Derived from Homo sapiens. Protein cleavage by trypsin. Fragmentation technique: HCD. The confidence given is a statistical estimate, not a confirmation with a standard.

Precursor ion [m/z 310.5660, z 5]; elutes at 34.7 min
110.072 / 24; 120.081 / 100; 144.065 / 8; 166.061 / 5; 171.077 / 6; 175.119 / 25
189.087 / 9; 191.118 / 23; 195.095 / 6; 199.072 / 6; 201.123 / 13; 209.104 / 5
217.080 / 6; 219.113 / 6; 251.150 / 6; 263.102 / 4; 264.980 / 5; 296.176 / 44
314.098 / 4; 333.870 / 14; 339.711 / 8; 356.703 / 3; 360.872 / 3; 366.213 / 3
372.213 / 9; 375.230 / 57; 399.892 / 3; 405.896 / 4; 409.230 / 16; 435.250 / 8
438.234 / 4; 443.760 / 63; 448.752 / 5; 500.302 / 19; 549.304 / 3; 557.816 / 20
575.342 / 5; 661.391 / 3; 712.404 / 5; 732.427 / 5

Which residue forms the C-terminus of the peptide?
Residue: arginine (R).

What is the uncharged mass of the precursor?
A neutral mass of 1547.794 Da follows from (m/z − 1.00728) × 5.

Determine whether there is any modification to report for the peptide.
No, nothing to report.

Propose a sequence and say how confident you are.
AFDTDIHALRPHR
Est. probability: 0.99

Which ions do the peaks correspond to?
{"immonium F": 120.081, "y7++": 443.760, "y6++": 375.230, "y7+++": 296.176, "y1": 175.119, "immonium H": 110.072, "a2": 191.118, "y9++": 557.816, "y8++": 500.302, "y3": 409.230, "y8+++": 333.870, "int. DT-CO": 189.087, "y9+++": 372.213, "y5++": 339.711, "y7-NH3++": 435.250, "int. DT-H2O": 199.072, "b2": 219.113, "int. IH": 251.150, "int. DT": 217.080, "int. HA": 209.104, "y6-NH3": 732.427, "y10+++": 405.896, "int. FD": 263.102, "y9-NH3++": 549.304, "y5-NH3": 661.391}

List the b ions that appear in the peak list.
b2.

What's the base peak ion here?
The peak at m/z 120.081 comes from immonium F, that is, the immonium ion of phenylalanine.